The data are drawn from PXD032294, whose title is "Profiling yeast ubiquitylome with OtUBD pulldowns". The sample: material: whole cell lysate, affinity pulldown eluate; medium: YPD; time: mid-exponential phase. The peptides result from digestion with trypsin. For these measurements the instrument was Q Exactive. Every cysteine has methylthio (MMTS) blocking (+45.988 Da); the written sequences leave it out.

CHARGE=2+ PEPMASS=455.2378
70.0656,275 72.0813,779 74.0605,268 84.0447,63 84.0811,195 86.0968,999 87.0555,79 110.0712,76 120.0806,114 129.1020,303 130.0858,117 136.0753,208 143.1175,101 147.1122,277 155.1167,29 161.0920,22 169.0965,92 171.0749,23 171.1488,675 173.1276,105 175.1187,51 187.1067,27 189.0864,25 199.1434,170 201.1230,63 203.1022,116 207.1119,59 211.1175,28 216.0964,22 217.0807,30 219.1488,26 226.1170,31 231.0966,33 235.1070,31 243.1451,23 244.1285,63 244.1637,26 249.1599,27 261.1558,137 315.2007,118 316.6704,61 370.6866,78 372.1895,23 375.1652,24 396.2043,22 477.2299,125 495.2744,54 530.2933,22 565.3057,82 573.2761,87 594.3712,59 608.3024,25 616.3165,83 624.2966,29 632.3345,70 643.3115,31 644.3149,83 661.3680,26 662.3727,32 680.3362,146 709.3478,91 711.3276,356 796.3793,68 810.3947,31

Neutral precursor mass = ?
A neutral mass of 908.461 Da follows from (m/z − 1.00728) × 2.

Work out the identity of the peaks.
m/z 147.1122: y1+ +K
m/z 261.1558: y2+ +N
m/z 477.2299: y4+ +SE
m/z 624.2966: y5+ +F
m/z 711.3276: y6+ +S
m/z 810.3947: y7+ +V
m/z 199.1434: b2+ +VV
m/z 129.1020: y1-H2O+
m/z 130.0858: y1-NH3+
m/z 243.1451: y2-H2O+
m/z 244.1285: y2-NH3+
m/z 372.1895: y3-H2O+
m/z 171.1488: a2+
m/z 72.0813: immonium V
m/z 84.0447: immonium E-H2O
m/z 84.0811: immonium K-NH3
m/z 87.0555: immonium N
m/z 120.0806: immonium F

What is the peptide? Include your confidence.
VVSFSENK (high, 99%)

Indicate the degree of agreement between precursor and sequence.
The error is +0.8 ppm relative to the theoretical m/z of 455.2374.